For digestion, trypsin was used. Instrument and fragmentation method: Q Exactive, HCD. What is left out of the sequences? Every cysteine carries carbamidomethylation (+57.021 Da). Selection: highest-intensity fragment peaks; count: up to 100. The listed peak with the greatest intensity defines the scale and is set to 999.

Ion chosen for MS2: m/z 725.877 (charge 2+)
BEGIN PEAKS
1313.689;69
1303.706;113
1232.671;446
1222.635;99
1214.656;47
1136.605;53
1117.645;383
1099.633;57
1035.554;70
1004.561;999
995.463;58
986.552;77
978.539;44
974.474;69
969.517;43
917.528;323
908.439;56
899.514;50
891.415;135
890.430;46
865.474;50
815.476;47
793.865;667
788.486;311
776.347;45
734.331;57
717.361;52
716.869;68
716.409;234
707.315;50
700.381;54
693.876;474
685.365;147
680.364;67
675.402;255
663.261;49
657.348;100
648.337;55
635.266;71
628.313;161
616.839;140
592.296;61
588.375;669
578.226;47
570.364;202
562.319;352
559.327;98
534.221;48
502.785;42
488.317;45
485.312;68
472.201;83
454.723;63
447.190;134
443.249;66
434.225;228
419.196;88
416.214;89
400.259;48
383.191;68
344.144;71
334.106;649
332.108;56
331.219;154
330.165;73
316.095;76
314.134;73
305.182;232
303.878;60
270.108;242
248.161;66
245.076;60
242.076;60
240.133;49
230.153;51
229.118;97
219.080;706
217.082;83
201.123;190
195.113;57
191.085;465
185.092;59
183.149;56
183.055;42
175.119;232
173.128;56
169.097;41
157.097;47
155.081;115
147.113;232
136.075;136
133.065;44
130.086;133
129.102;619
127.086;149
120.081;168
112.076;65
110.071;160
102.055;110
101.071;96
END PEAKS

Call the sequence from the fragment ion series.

Taking the precursor at m/z 725.877 with its charge of 2+, we get a neutral mass of 1449.739 Da.

y series (read from the C-terminus; start 19.018, water plus a proton):
y1 147.113: +128.095 = K
y2 248.161: +101.048 = T
y3 305.182: +57.021 = G
y4 434.225: +129.043 = E
y5 562.319: +128.094 = K
y6 675.402: +113.083 = L/I
y7 788.486: +113.084 = L/I
y8 917.528: +129.042 = E
y9 1004.561: +87.033 = S
y10 1117.645: +113.084 = L/I
y11 1232.671: +115.026 = D
y12 1303.706: +71.035 = A
Taking the last y ion from MH+ leaves 147.04 = M(+15.99)

b series, N-terminal residue first, counted from a proton (1.007):
b2 219.080: +218.073 = possibly A + M(+15.99), or M + S (order not shown)
b3 334.106: +115.026 = D
b4 447.190: +113.084 = L/I
b5 534.221: +87.031 = S
b6 663.261: +129.040 = E
b7 776.347: +113.086 = L/I

Match: M[+15.9949]ADLSELLKEGTK, calculated mass 1449.738 Da. Note that the steps do not separate L from I.

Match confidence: high, 99%
Annotation:
1004.56  y9
219.08  b2
334.11  b3
129.10  y1-H2O
693.88  parent-CH4SO^2+
191.09  a2
1232.67  y11
1117.65  y10
562.32  y5
917.53  y8
788.49  y7
675.40  y6
270.11  b3-CH4SO
305.18  y3
147.11  y1
434.23  y4
201.12  internal-LS
616.84  y11^2+
447.19  b4
130.09  y1-NH3
155.08  b2-CH4SO
1303.71  y12
102.06  E immonium
559.33  y10^2+
229.12  internal-DL
416.21  y4-H2O
419.20  a4
217.08  internal-SE
986.55  y9-H2O
316.10  b3-H2O
330.17  internal-LSE
635.27  a6
716.87  parent-H2O^2+
383.19  b4-CH4SO
248.16  y2
443.25  internal-LSEL
1099.63  y10-H2O
173.13  internal-LS-CO
717.36  parent-NH3^2+
230.15  y2-H2O
899.51  y8-H2O
663.26  b6
534.22  b5
1214.66  y11-H2O
776.35  b7
502.79  y9^2+